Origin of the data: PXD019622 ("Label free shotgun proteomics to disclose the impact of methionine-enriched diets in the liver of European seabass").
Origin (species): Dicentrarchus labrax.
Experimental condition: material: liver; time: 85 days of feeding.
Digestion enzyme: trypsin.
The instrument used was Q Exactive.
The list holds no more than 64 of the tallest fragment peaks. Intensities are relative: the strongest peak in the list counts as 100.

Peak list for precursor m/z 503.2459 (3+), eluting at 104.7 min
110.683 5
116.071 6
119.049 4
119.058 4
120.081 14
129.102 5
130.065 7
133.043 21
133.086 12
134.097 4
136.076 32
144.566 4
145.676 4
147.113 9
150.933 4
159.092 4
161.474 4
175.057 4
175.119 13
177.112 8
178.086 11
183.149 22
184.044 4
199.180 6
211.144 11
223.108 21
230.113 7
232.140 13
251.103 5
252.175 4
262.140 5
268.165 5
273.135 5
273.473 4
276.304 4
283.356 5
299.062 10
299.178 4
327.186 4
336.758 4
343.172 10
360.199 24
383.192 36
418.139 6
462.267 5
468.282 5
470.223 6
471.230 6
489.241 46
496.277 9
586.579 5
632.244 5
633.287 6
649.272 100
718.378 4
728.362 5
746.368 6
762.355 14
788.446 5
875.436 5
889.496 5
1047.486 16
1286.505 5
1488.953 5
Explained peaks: immonium C(cam) 133.043; immonium Y 136.076; y1 175.119; internal PL-CO 183.149; internal PL 211.144; a2 223.108; y2 232.140; b2 251.103; internal PLG 268.165; y3-NH3 343.172; y3 360.199; internal PLGD 383.192; internal C[+57.0215]EQ 418.139; y4-H2O 471.230; y4 489.241; internal PLGDL 496.277; y5-NH3 632.244; b6 633.287; y5 649.272; a7 718.378; b7-H2O 728.362; b7 746.368; y6 762.355; y7 875.436; y9 1047.486
Rank 1: YSPLGDLLC[+57.0215]EQGR
Reliability: 99%
Mods: carbamidomethylation on C9 | Chemical formula: C64H102N18O22S | Theoretical neutral mass: 1506.7137 Da | Mass error: +1.5 ppm | Share of listed intensity explained: 67% | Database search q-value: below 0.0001 | From protein: Peroxisomal bifunctional enzyme (ehhadh, A0A8C4NT06) | Position in protein: 554-566 | Taxon: Dicentrarchus labrax | Observed mass: 1506.716 Da